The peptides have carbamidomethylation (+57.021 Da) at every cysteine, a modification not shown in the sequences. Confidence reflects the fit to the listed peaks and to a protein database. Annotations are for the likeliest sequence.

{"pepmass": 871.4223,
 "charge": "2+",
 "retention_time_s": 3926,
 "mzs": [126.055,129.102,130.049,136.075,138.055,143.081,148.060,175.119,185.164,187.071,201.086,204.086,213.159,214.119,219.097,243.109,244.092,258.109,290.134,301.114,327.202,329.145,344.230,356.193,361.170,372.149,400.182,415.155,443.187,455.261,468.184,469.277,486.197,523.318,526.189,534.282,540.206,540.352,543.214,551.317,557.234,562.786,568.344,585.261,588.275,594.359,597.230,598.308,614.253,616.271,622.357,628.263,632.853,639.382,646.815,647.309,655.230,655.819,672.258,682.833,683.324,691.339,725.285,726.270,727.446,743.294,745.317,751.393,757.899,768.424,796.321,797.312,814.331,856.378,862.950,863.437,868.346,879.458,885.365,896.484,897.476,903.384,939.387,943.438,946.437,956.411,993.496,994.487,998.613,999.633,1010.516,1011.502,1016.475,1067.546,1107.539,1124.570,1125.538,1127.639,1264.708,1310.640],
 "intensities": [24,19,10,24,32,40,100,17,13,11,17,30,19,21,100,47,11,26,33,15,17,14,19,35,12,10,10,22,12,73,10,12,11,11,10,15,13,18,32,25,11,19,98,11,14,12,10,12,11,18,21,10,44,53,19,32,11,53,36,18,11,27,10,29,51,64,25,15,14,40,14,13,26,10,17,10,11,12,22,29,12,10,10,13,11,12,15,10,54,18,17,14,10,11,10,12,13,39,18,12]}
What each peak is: y1 148.060; y2 219.097; y3 290.134; y4 361.170; b2 213.159; b3 327.202; b4 455.261; b5 568.344; b6 639.382; b7 768.424; b8 896.484; b9 1010.516; b10 1067.546; b11 1124.570; b13 1310.640; y1-H2O 130.049; y2-H2O 201.086; y11-H2O 956.411; b5-NH3 551.317; b6-NH3 622.357; b7-NH3 751.393; b8-NH3 879.458; b9-NH3 993.496; b11-NH3 1107.539; a2 185.164; a5 540.352; int(AAA) 214.119; int(GAD) 244.092; int(ADA) 258.109; int(GGAD) 301.114; int(AEQ) 329.145; int(LNQ) 356.193; int(EQN) 372.149; int(AEQN) 443.187; int(LNQI) 469.277
Candidate: VLNQIAEQNGGADAAAAE
Match probability: 0.99
Also possible: none
Modified residues: none
Formula: C71H116N22O29
Calculated monoisotopic mass: 1740.8279 Da
Precursor mass error: +1.3 ppm
Matched intensity: 42%
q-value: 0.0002
Neutral mass: 1740.830 Da
Residues whose order the peaks leave open: V1-L2, A12-D13

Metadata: Protease: trypsin.